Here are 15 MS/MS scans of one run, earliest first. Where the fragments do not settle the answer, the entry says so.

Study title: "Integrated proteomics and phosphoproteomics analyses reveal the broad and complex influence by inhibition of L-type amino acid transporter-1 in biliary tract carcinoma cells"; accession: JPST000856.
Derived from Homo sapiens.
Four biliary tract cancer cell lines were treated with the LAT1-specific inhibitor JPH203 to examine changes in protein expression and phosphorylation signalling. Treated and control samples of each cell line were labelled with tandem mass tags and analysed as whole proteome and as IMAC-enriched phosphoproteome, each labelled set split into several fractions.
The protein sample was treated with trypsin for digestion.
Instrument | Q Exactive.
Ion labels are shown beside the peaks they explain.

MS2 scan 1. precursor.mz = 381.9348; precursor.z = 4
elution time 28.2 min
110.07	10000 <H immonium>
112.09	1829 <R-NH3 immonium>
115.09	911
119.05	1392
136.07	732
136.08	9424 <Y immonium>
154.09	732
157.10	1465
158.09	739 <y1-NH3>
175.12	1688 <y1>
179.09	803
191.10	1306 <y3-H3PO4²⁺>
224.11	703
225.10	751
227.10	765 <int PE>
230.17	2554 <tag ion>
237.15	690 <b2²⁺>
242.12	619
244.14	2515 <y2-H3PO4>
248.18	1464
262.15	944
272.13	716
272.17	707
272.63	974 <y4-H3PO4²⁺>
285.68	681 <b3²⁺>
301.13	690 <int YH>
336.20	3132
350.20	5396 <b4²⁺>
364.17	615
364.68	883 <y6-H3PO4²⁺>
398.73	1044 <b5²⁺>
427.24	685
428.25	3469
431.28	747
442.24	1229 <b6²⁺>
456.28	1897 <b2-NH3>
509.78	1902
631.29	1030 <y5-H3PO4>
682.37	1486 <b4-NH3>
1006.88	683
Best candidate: (tmt)-SRPEPSYHS(ph)R (99%)
Mods: a TMT 6/10/11-plex tag on the N-terminus and phosphorylation on S9
Elemental formula: C59[13C]4H99N19[15N]O22P
Theoretical neutral mass: 1523.7085 Da
Source protein: Protein Smaug homolog 2 (SAMD4B, Q5PRF9)
Protein positions: 160-169
Species: Homo sapiens

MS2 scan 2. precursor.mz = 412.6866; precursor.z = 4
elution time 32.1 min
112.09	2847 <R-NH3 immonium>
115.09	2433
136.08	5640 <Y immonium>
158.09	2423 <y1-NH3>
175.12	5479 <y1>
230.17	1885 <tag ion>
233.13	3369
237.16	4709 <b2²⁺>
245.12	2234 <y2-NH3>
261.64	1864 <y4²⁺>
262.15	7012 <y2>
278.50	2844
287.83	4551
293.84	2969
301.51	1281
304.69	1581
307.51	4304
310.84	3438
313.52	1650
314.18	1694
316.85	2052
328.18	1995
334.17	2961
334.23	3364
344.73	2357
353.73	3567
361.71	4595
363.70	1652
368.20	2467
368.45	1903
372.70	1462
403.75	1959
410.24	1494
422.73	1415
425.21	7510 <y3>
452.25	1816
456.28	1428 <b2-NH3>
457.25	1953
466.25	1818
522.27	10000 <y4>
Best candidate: (tmt)-SRYS(ph)RS(ph)PYSR (60%); (tmt)-SRY(ph)SRS(ph)PYSR (25%); (tmt)-SRY(ph)S(ph)RSPYSR (5%)
Source protein: Serine/arginine-rich splicing factor 8 (SRSF8, Q9BRL6)
Species: Homo sapiens

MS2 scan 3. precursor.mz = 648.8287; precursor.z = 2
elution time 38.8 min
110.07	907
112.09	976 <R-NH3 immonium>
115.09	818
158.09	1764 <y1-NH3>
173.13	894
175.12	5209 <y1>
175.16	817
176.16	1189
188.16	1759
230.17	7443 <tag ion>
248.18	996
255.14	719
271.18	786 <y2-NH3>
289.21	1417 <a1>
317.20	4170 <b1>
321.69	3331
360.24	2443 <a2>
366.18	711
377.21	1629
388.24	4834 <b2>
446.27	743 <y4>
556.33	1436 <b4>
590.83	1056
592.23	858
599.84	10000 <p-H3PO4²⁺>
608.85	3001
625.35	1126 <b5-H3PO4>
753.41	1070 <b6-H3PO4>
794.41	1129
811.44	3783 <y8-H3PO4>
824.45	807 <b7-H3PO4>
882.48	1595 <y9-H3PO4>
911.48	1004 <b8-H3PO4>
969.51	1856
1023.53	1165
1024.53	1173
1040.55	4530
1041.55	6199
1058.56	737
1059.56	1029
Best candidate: (tmt)-SAPAS(ph)QASLR (99%)
Mods: a TMT 6/10/11-plex tag on the N-terminus and phosphorylation on S5
Elemental formula: C48[13C]4H91N15[15N]O20P
Theoretical neutral mass: 1295.6438 Da
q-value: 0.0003
Source protein: Nuclear mitotic apparatus protein 1 (NUMA1, Q14980)
Protein positions: 1840-1849
Species: Homo sapiens

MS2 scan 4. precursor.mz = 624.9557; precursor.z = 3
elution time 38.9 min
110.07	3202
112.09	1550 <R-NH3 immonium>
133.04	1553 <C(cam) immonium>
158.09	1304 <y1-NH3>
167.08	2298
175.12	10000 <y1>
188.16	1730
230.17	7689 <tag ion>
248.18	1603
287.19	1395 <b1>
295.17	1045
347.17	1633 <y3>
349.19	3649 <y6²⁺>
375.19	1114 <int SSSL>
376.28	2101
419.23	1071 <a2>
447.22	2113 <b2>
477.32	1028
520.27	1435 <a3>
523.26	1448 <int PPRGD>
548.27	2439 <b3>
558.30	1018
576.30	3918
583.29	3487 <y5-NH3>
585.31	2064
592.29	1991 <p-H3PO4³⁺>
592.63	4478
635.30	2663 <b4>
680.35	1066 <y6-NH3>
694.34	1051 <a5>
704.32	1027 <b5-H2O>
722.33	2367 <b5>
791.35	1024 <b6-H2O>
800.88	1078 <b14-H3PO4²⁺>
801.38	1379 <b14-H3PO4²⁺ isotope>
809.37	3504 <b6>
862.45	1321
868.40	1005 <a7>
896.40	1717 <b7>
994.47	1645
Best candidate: (tmt)-GC(cam)TSSSSLS(ph)PPRGDR (95%)
Mods: a TMT 6/10/11-plex tag on the N-terminus, carbamidomethylation on C2 and phosphorylation on S9
Elemental formula: C68[13C]4H123N23[15N]O30PS
Theoretical neutral mass: 1871.8400 Da
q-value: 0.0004
Source protein: RNA-binding region-containing protein 3 (RNPC3, Q96LT9)
Protein positions: 13-27
Species: Homo sapiens

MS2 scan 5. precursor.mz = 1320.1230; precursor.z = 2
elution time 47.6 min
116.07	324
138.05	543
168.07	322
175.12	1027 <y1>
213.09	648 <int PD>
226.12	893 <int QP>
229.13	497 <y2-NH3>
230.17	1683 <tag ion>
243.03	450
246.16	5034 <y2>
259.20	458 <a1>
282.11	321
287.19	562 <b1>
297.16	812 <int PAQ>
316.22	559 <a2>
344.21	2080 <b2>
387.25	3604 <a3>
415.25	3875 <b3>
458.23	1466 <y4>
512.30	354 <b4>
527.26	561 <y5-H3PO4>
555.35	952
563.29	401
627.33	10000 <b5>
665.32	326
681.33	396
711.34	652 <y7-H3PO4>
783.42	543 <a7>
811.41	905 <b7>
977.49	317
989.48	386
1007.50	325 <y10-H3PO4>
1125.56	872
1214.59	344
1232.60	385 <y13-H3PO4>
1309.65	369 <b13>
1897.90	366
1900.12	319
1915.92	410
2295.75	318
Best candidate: (tmt)-GGAPDPSPGATATPGAPAQPSS(ph)PDAR (98%)
Mods: a TMT 6/10/11-plex tag on the N-terminus and phosphorylation on S22
Elemental formula: C105[13C]4H173N31[15N]O42P
Theoretical neutral mass: 2638.2227 Da
Source protein: Zinc finger and BTB domain-containing protein 7A (ZBTB7A, O95365)
Protein positions: 505-530
Species: Homo sapiens

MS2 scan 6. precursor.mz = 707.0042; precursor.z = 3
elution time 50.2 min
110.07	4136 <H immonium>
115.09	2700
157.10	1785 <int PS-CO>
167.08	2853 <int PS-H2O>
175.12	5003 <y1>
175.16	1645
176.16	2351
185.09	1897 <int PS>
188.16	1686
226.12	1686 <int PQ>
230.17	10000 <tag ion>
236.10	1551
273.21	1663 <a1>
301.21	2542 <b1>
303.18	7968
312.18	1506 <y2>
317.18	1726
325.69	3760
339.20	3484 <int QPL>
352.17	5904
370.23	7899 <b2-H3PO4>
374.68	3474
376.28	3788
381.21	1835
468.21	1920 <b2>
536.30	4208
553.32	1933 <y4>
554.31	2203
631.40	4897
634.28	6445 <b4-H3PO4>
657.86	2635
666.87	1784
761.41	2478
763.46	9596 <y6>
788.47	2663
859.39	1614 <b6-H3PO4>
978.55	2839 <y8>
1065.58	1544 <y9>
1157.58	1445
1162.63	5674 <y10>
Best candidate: (tmt)-AS(ph)PS(ph)PQPSSQPLQIHR (99%)
Mods: a TMT 6/10/11-plex tag on the N-terminus, phosphorylation on S2 and phosphorylation on S4
Elemental formula: C82[13C]4H142N25[15N]O32P2
Theoretical neutral mass: 2117.9863 Da
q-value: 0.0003
Source protein: Echinoderm microtubule-associated protein-like 4 (EML4, Q9HC35)
Protein positions: 143-158
Species: Homo sapiens

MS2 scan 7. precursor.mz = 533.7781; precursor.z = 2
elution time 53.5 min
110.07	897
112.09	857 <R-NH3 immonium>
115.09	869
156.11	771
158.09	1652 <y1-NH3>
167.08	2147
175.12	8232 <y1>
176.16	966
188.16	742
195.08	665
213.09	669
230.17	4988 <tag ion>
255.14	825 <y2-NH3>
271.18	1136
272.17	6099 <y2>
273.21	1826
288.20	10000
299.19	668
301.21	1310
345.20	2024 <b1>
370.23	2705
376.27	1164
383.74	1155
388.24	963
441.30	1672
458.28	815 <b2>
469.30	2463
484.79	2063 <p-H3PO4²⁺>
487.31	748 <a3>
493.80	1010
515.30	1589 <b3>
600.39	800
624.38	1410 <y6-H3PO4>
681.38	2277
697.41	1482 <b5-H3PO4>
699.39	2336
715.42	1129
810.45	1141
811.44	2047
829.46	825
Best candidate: (tmt)-DIGLS(ph)PR (99%)
Mods: a TMT 6/10/11-plex tag on the N-terminus and phosphorylation on S5
Elemental formula: C40[13C]4H77N11[15N]O16P
Theoretical neutral mass: 1065.5423 Da
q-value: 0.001
Source protein: Disco-interacting protein 2 homolog B (DIP2B, Q9P265)
Protein positions: 1304-1310
Species: Homo sapiens

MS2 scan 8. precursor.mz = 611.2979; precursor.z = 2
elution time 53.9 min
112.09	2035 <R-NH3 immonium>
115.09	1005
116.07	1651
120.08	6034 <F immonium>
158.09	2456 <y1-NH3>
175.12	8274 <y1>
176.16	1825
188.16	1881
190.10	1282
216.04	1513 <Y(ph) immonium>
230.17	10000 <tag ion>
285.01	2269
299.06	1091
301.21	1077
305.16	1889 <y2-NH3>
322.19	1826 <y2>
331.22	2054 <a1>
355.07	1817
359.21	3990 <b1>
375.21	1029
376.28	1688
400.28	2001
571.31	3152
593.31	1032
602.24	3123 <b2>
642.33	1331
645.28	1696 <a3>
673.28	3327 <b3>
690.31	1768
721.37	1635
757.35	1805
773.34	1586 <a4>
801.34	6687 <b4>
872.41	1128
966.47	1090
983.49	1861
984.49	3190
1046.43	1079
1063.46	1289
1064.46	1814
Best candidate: (tmt)-EY(ph)AQVFR (99%)
Mods: a TMT 6/10/11-plex tag on the N-terminus and phosphorylation on Y2
Elemental formula: C50[13C]4H82N12[15N]O17P
Theoretical neutral mass: 1220.5794 Da
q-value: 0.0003

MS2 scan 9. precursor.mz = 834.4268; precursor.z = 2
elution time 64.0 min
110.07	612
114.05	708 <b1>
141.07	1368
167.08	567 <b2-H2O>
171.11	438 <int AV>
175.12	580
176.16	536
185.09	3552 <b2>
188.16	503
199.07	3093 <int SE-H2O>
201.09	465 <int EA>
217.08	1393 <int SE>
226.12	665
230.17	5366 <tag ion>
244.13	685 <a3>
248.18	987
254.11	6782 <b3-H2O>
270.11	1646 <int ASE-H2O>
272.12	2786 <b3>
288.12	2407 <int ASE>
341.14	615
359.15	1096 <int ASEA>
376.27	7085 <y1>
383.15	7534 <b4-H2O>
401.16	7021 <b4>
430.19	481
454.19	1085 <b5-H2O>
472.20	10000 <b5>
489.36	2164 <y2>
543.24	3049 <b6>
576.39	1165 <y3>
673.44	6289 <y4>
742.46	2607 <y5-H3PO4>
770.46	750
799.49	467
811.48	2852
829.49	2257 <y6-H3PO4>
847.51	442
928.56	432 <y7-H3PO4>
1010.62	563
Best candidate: (ac)-AASEAAVVSS(ph)PSLK(tmt) (95%); (ac)-AASEAAVVS(ph)SPSLK(tmt) (5%)
Mods: acetylation on the N-terminus, phosphorylation on S10 and a TMT 6/10/11-plex tag on K14
Elemental formula: C66[13C]4H120N16[15N]O27P
Theoretical neutral mass: 1666.8382 Da
Source protein: Pseudouridylate synthase TRUB1 (TRUB1, Q8WWH5)
Protein positions: 2-15
Species: Homo sapiens

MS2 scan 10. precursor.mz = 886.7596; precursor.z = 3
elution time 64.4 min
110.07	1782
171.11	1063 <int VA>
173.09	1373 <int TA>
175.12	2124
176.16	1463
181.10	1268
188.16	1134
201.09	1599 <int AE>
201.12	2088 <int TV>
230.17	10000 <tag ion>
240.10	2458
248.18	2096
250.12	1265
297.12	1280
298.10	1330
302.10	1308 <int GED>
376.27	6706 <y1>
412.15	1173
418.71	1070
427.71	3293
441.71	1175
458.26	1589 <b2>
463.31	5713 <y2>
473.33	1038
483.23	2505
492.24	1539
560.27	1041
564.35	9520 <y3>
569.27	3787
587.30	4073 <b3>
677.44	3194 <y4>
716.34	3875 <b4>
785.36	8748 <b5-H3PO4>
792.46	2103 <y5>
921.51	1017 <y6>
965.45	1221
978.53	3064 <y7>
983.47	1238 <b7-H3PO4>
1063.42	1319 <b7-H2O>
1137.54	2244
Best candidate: (tmt)-NNEES(ph)PTATVAEQGEDITSK(tmt) (99%)
Mods: a TMT 6/10/11-plex tag on the N-terminus, phosphorylation on S5 and a TMT 6/10/11-plex tag on K20
Elemental formula: C101[13C]8H179N26[15N]2O46P
Theoretical neutral mass: 2657.2475 Da
Source protein: Peptidyl-prolyl cis-trans isomerase FKBP5 (FKBP5, Q13451)
Protein positions: 9-28
Species: Homo sapiens

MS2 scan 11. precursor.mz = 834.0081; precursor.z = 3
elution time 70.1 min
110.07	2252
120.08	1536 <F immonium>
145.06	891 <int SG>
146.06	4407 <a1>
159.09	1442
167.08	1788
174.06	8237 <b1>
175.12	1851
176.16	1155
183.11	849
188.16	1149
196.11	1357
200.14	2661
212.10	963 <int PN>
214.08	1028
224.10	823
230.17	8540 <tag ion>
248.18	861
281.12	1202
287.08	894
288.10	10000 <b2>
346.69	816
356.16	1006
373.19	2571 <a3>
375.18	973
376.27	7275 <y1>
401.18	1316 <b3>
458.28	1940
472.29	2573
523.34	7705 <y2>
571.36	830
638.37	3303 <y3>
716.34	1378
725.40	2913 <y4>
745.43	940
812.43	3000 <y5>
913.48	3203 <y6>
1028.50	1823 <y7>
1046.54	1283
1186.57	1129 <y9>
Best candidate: (ac)-MNISGSSC(cam)GS(ph)PNSADTSSDFK(tmt) (65%); (ac)-MNISGS(ph)SC(cam)GSPNSADTSSDFK(tmt) (10%); (ac)-MNISGSS(ph)C(cam)GSPNSADTSSDFK(tmt) (10%); (ac)-MNIS(ph)GSSC(cam)GSPNSADTSSDFK(tmt) (10%)
Source protein: DNA endonuclease RBBP8 (RBBP8, Q99708)
Protein positions: 1-21
Species: Homo sapiens

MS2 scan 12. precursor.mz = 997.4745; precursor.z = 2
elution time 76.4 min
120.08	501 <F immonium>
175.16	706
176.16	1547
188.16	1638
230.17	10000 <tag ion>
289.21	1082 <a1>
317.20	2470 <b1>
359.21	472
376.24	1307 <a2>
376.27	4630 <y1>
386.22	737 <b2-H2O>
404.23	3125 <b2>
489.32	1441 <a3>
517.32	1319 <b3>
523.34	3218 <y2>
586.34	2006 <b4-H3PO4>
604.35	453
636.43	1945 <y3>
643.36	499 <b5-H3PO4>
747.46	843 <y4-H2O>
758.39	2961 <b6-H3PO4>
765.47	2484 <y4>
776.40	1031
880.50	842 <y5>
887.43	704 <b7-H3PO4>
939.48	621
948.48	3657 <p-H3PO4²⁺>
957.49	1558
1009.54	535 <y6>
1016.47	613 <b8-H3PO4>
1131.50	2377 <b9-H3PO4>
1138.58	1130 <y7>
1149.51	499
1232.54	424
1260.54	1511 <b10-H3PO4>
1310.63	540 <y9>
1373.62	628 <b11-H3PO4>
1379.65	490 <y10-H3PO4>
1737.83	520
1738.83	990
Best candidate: (tmt)-SSLS(ph)GDEEDELFK(tmt) (99%)
Mods: a TMT 6/10/11-plex tag on the N-terminus, phosphorylation on S4 and a TMT 6/10/11-plex tag on K13
Elemental formula: C77[13C]8H135N16[15N]2O34P
Theoretical neutral mass: 1992.9335 Da
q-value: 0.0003
Source protein: FK506-binding protein 15 (FKBP15, Q5T1M5)
Protein positions: 1161-1173
Species: Homo sapiens

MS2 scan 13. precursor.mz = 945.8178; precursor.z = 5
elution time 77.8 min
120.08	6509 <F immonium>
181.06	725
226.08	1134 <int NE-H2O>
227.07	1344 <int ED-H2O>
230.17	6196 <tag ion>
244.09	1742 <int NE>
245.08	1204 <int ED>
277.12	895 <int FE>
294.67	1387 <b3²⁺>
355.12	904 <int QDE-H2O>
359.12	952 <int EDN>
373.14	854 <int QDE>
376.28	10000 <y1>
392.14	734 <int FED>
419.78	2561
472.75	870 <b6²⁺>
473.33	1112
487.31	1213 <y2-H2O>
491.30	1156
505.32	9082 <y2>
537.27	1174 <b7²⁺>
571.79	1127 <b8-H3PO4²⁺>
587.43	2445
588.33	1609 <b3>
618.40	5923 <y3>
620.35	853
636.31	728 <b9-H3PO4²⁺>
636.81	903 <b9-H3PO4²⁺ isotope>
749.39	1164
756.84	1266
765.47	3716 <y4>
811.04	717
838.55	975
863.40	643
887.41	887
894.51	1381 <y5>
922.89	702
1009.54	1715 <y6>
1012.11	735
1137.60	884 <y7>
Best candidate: (tmt)-RSDVQEES(ph)EGSDTDDNK(tmt)DS(ph)AAFEDNEVQDEFLEK(tmt) (35%); (tmt)-RSDVQEES(ph)EGS(ph)DTDDNK(tmt)DSAAFEDNEVQDEFLEK(tmt) (30%); (tmt)-RSDVQEES(ph)EGSDT(ph)DDNK(tmt)DSAAFEDNEVQDEFLEK(tmt) (25%); another sequence or form (10%)
Source protein: Tyrosine-protein kinase BAZ1B (BAZ1B, Q9UIG0)
Protein positions: 698-731
Species: Homo sapiens

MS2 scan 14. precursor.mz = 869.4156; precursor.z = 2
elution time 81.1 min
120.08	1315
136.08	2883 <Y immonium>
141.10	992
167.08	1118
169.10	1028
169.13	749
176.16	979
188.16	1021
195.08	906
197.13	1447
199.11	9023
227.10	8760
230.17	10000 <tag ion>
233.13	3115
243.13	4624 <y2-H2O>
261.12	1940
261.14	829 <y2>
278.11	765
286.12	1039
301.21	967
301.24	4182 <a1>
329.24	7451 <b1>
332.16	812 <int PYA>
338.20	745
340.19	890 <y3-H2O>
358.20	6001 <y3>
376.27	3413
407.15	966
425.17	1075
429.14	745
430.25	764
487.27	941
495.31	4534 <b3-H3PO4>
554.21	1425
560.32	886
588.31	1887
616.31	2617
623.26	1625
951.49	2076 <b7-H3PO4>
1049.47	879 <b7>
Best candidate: (tmt)-VPS(ph)PTEEPYAPEL (85%); another sequence or form (15%)
Mods: a TMT 6/10/11-plex tag on the N-terminus and phosphorylation on S3
Elemental formula: C73[13C]4H118N14[15N]O28P
Theoretical neutral mass: 1736.8113 Da
Source protein: Molybdate-anion transporter (MFSD5, Q6N075)
Protein positions: 438-450
Species: Homo sapiens

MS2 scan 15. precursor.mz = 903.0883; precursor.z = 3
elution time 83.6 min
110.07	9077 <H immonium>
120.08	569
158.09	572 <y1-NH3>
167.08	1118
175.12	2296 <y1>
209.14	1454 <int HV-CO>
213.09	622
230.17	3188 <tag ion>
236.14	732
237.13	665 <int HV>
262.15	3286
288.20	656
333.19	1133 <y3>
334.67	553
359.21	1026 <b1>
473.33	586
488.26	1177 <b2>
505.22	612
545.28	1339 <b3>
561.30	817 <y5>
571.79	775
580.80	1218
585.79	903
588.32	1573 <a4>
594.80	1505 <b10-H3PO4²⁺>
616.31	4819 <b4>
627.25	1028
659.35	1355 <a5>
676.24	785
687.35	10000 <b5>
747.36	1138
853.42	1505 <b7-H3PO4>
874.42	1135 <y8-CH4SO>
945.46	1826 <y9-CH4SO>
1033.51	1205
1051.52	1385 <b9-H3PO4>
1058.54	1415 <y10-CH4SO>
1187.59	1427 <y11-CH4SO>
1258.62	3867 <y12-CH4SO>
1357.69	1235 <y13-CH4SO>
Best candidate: (tmt)-EEGAAPS(ph)PTHVAELATM(ox)EVESAR (80%); (tmt)-EEGAAPSPT(ph)HVAELATM(ox)EVESAR (15%)
Source protein: Sorting nexin-15 (SNX15, Q9NRS6)
Protein positions: 221-243
Species: Homo sapiens